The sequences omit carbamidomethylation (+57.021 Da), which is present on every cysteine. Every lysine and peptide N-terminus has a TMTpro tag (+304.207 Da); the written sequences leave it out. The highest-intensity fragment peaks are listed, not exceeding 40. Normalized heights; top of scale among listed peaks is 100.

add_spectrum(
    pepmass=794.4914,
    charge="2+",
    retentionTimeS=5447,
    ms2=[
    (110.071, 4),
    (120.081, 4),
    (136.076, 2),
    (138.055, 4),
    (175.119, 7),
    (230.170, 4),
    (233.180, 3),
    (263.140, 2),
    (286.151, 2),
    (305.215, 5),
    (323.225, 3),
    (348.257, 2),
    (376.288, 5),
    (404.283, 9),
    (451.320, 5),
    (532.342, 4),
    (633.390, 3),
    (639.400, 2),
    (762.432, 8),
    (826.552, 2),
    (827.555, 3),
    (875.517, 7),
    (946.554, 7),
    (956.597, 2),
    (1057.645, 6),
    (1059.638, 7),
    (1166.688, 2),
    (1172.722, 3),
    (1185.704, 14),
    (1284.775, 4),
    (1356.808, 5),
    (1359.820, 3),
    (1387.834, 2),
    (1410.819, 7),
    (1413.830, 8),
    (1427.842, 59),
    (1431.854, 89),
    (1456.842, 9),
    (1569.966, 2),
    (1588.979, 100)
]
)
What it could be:
1) VQTEIALLLQR 99%
PTMs: only the fixed ones
Elemental formula: C65[13C]7H127N17[15N]2O20
Calculated monoisotopic mass: 1586.9680 Da
Backbone bonds with an ion: 9 of 10
Measured neutral mass: 1586.968 Da
Assignments: 404.283 -> b1 | 762.432 -> b4 | 1059.638 -> b7 | 946.554 -> b6 | 175.119 -> y1 | 875.517 -> b5 | 376.288 -> a1 | 305.215 -> cleaved tag | 532.342 -> b2 | 1172.722 -> b8 | 633.390 -> b3 | 826.552 -> y7 | 1166.688 -> y10-H2O | 286.151 -> y2-NH3

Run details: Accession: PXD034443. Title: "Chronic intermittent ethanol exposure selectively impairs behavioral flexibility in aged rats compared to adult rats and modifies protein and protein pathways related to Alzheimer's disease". Organism: Rattus norvegicus. Sample conditions: material: hippocampus; time: aged (70 weeks old at start); tmt mix: ethanol gavage and water gavage rats; fraction: 10. The proteins underwent trypsin digestion. The mass spectrometer used for acquisition was Q Exactive HF.